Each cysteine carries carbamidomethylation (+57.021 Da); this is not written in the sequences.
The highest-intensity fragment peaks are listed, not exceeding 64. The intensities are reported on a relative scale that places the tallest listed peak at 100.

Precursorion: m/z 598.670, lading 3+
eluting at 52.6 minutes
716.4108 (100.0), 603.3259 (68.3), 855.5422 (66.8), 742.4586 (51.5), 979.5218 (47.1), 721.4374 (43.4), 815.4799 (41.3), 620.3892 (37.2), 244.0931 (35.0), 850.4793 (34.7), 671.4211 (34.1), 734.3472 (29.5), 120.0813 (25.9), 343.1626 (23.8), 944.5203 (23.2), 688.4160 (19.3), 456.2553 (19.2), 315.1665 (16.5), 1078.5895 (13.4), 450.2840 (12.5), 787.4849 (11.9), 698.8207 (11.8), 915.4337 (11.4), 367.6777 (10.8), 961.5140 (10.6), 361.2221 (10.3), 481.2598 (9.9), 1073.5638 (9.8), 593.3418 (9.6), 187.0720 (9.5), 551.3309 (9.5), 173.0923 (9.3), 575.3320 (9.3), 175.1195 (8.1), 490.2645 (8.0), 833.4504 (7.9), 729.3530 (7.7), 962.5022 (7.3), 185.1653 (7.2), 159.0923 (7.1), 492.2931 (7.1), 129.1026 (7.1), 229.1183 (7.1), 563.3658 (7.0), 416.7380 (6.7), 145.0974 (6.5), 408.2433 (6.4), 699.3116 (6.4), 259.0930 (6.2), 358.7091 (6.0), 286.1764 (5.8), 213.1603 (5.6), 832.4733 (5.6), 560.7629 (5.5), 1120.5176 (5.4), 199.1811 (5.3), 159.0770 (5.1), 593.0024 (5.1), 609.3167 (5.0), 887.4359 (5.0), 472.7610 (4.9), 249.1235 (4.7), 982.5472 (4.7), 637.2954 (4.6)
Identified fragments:
- imm. F, 120.0813
- y(1)-18, 129.1026
- internal TG, 159.0770
- internal LV-28, 185.1653
- internal GE, 187.0720
- internal LV, 213.1603
- internal VE, 229.1183
- internal EE, 259.0930
- b(6)^2, 358.7091
- y(6)^2, 361.2221
- b(7)^2, 408.2433
- y(7)-18^2, 416.7380
- y(3), 450.2840
- b(4), 456.2553
- b(8)^2, 472.7610
- y(8)-18^2, 481.2598
- y(8)^2, 490.2645
- y(4), 563.3658
- a(5), 575.3320
- b(5), 603.3259
- y(5), 620.3892
- a(6), 688.4160
- b(6), 716.4108
- y(6), 721.4374
- a(7), 787.4849
- b(7), 815.4799
- y(7)-18, 832.4733
- y(7)-17, 833.4504
- y(7), 850.4793
- b(8), 944.5203
- y(8)-18, 961.5140
- y(8)-17, 962.5022
- y(8), 979.5218
- b(9), 1073.5638
- y(9), 1078.5895
Best candidate: RGELFLVEETGLFRK - confident, 99%
Elemental formula: C82H132N22O23; Species: Homo sapiens; Order not fixed by the main ion series: R1-L4, F13-K15

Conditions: The sample material stems from Homo sapiens. The proteins had been digested by trypsin. Fragmentation mode: HCD.